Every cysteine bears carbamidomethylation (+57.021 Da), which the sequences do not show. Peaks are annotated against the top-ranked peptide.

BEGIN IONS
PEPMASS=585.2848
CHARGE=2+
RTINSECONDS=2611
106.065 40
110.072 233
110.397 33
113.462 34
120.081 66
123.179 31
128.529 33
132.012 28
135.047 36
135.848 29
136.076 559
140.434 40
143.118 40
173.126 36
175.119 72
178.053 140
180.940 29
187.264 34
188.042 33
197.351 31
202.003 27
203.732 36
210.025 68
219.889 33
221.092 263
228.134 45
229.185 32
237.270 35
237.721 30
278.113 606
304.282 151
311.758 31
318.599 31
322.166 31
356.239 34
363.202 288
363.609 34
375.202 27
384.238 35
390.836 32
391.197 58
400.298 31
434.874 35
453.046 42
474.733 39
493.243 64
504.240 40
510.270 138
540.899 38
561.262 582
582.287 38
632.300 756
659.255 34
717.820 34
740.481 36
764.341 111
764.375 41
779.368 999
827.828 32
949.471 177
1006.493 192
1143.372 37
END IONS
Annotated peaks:
120.08  imm. F
136.08  imm. Y
175.12  y1
221.09  b2
228.13  int(GGL)
278.11  b3
363.20  a4
375.20  int(GGLF)
391.20  b4
504.24  y4
561.26  y5
632.30  y6
779.37  y7
949.47  y9
1006.49  y10
Candidate peptides:
- YGGLFAGAEER, 0.99
Chemical formula: C52H76N14O17 | Theoretical neutral mass: 1168.5513 Da | Matched intensity: 68% | Cleavages seen: 8 of 10 | Precursor neutral mass: 1168.555 Da

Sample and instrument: The biological source of the sample is Homo sapiens. U2OS cells expressing lysine-deficient SUMO (K0-SUMO); SUMO-conjugated proteins purified, digested with Lys-C, SUMO-modified peptides enriched, measured unfractionated and in fractions F0-F6 on a Q Exactive HF. Sample conditions: strain: U2OS; material: cells; extract: SUMO-modified peptides enriched; method: Q Exactive HF, fractionated; fraction: fraction 1. Fragment ions were generated by HCD.